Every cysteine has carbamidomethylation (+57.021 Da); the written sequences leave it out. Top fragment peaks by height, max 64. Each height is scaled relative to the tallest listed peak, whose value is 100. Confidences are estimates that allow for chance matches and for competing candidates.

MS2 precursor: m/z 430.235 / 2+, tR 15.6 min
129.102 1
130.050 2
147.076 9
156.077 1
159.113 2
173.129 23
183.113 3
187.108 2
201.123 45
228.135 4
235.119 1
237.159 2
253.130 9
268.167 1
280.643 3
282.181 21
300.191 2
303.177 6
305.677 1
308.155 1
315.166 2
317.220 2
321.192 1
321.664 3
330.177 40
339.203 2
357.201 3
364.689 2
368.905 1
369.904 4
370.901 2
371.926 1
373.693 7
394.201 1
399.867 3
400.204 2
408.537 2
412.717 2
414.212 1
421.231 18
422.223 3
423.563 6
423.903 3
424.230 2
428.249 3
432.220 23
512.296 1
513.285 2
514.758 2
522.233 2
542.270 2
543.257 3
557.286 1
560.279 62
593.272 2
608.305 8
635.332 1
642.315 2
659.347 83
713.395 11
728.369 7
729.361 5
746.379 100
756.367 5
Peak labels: y1-NH3 (130.050), y1 (147.076), int(SV-CO) (159.113), a2 (173.129), b2-H2O (183.113), int(SV) (187.108), b2 (201.123), int(VQ) (228.135), y4^2 (280.643), b3-H2O (282.181), b3 (300.191), y2 (303.177), int(SVQ) (315.166), y5-NH3^2 (321.664), y5^2 (330.177), b6^2 (357.201), y6-H2O^2 (364.689), y6^2 (373.693), y3-H2O (414.212), parent-H2O^2 (421.231), b4 (428.249), y3 (432.220), y4-H2O (542.270), y4-NH3 (543.257), y4 (560.279), y5-NH3 (642.315), y5 (659.347), b6 (713.395), y6-H2O (728.369), y6 (746.379)
Best hit: ISVQERQ
Confidence: 99%
PTMs: none; Theoretical neutral mass: 858.4559 Da; Neutral mass: 858.455 Da

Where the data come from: Conditions of this sample: run type: standard. Frag. method: HCD. These are synthetic peptides, not a digest.